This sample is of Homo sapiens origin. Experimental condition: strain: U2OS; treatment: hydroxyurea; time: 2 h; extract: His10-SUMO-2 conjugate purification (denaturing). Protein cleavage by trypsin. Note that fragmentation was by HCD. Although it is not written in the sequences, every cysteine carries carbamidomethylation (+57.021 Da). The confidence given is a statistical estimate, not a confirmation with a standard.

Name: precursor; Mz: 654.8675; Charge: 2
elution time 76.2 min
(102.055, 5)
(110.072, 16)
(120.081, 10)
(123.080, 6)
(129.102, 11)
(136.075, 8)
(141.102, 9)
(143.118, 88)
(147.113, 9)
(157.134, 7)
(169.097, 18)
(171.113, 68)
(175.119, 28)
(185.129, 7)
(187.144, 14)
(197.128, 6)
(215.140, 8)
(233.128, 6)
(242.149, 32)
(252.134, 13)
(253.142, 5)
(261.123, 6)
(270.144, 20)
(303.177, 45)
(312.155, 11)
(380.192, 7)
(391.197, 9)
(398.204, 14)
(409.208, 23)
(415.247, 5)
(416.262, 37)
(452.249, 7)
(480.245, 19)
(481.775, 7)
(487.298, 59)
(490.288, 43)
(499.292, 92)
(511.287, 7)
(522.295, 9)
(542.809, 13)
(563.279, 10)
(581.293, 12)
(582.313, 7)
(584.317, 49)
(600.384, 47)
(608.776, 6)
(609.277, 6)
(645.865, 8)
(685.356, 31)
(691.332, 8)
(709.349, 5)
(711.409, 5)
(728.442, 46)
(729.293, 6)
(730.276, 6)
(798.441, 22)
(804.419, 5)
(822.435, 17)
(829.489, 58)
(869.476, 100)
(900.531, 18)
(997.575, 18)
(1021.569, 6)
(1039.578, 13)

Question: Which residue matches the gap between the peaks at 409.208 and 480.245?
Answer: The interval measures 71.037 and matches alanine (A), residue mass 71.037.

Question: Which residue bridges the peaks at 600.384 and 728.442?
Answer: The peaks are 128.058 apart, matching glutamine (Q) with residue mass 128.059.

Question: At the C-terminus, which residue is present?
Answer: Arginine, symbol R.

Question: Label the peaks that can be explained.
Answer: 175.119 -> y1; 303.177 -> y2; 416.262 -> y3; 487.298 -> y4; 600.384 -> y5; 728.442 -> y6; 829.489 -> y7; 415.247 -> y7²⁺; 900.531 -> y8; 997.575 -> y9; 499.292 -> y9²⁺; 542.809 -> y10²⁺; 312.155 -> b3; 409.208 -> b4; 480.245 -> b5; 581.293 -> b6; 709.349 -> b7; 822.435 -> b8; 711.409 -> y6-NH3; 490.288 -> y9-H2O²⁺; 391.197 -> b4-H2O; 563.279 -> b6-H2O; 804.419 -> b8-H2O; 197.128 -> a2; 452.249 -> a5; 645.865 -> parent-H2O²⁺; 141.102 -> int. PA-CO; 157.134 -> int. LA-CO; 169.097 -> int. PA; 185.129 -> int. LA; 242.149 -> int. QL; 252.134 -> int. PAT-H2O; 270.144 -> int. PAT; 398.204 -> int. PATQ; 511.287 -> int. PATQL

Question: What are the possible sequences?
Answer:
1) [Gln->pyro-Glu]-QLSPATQLAIQR (confident, 99%)